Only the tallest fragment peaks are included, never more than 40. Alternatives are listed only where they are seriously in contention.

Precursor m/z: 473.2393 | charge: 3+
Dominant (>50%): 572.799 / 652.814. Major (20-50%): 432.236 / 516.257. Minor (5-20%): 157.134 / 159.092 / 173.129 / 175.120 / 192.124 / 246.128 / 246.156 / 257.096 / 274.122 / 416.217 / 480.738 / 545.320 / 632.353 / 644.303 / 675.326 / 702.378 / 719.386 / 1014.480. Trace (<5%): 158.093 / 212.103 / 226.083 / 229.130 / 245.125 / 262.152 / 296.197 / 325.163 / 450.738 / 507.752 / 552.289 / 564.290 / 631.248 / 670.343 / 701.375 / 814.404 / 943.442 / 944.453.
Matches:
* LC(cam)LAERPNMASR (near certain)
Mods: carbamidomethylation on C2 | Precursor mass error: -0.4 ppm | Explained intensity: 68% | Cleavages seen: 8 of 11 | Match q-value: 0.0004 | Observed mass: 1416.696 Da | Stretches of unproven order: P7-A10
Fragment matches: 158.093: y1-NH3; 175.120: y1; 212.103: internal-PN; 245.125: y2-NH3; 246.128: a2; 262.152: y2; 274.122: b2; 416.217: y7^2; 480.738: y8^2; 516.257: y9^2; 564.290: y10-NH3^2; 572.799: y10^2; 644.303: y11-NH3^2; 652.814: y11^2; 675.326: y6; 814.404: y7-NH3; 943.442: y8-NH3; 944.453: y8-NH3+i; 1014.480: y9-NH3

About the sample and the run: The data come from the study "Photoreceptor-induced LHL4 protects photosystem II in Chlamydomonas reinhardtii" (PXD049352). In terms of species, the sample is from Chlamydomonas reinhardtii. Protein cleavage by trypsin. Data were collected on Orbitrap Exploris 480.